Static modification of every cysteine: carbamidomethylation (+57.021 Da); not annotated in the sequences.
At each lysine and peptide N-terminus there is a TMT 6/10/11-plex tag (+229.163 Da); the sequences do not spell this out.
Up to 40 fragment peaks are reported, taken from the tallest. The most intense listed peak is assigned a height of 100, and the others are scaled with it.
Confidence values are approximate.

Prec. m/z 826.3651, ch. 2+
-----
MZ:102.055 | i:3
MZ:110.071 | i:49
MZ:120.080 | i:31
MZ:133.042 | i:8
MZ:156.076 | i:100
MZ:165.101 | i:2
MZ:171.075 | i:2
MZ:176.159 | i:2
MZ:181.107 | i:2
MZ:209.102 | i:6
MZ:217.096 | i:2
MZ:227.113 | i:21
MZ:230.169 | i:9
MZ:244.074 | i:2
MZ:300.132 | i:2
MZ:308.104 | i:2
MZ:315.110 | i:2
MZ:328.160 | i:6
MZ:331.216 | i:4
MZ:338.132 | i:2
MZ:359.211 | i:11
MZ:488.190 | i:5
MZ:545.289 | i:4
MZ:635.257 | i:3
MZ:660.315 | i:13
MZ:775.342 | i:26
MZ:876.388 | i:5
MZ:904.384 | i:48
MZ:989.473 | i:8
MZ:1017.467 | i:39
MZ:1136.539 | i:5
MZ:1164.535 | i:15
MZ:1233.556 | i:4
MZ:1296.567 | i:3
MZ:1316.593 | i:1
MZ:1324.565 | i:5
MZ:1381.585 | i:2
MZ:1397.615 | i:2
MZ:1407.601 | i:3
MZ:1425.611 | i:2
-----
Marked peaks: [(102.055, "E immonium"), (110.071, "H immonium"), (120.080, "F immonium"), (133.042, "C(cam) immonium"), (156.076, "y1"), (209.102, "y2-H2O"), (227.113, "y2"), (230.169, "whole tag"), (308.104, "int FC"), (328.160, "y3"), (331.216, "a1"), (359.211, "b1"), (488.190, "y4"), (545.289, "b2"), (635.257, "y5"), (660.315, "b3"), (775.342, "b4"), (876.388, "a5"), (904.384, "b5"), (989.473, "a6"), (1017.467, "b6"), (1136.539, "a7"), (1164.535, "b7"), (1296.567, "a8"), (1324.565, "b8"), (1397.615, "a9"), (1407.601, "b9-H2O"), (1425.611, "b9")]
Shortlist:
  EWDDELFCTAH, 0.99
Modified residues: only the fixed ones
Elemental formula: C70[13C]4H103N16[15N]O24S
Calculated mass: 1650.7187 Da
Share of listed intensity explained: 95%
Bond coverage: 10 of 10
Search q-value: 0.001
Protein: GH18 domain-containing protein (NEMVEDRAFT_v1g171613, A7SKK4)
Taxon: Nematostella vectensis
Peptide ends: one end was not made by the enzyme
Order not fixed by the main ion series: none

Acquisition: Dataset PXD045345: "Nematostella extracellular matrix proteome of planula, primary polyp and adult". Species sampled: Nematostella vectensis. The sample: material: decellularized mesoglea (extracellular matrix). Digested with trypsin. MS instrument: Q Exactive.